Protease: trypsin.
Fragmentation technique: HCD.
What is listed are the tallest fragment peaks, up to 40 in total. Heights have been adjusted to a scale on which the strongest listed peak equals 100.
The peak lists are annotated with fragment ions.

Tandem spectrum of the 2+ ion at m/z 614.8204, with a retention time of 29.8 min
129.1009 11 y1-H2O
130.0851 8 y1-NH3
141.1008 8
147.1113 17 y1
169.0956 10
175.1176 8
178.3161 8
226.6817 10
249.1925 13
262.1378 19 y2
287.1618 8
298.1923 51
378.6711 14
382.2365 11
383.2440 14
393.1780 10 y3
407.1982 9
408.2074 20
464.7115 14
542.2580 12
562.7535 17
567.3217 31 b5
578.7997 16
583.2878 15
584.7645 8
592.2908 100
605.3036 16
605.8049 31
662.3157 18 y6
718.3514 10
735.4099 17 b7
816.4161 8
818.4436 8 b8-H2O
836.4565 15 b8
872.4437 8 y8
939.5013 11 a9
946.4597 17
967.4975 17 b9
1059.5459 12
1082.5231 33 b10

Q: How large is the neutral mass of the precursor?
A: By the relation M = (m/z − 1.00728) × 2, M is 1227.626 Da.

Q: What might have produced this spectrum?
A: AREPLPATMDK (99%)

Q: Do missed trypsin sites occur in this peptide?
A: After R2; 1 in total.

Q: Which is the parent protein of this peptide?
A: BY PROTMAP: gi|647399608|emb|CDR44506.1| RHTO0S09e05138g1_1 [Rhodosporidium toruloides] (FGENESH: predicted gene_11.134, A0A0K3CM68, Rhodotorula toruloides), residues 521 to 531.

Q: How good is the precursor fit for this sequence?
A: The calculated m/z equals 614.8214; accordingly, the error equals -1.6 ppm.

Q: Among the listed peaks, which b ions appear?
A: b5, b7, b8, b9 and b10.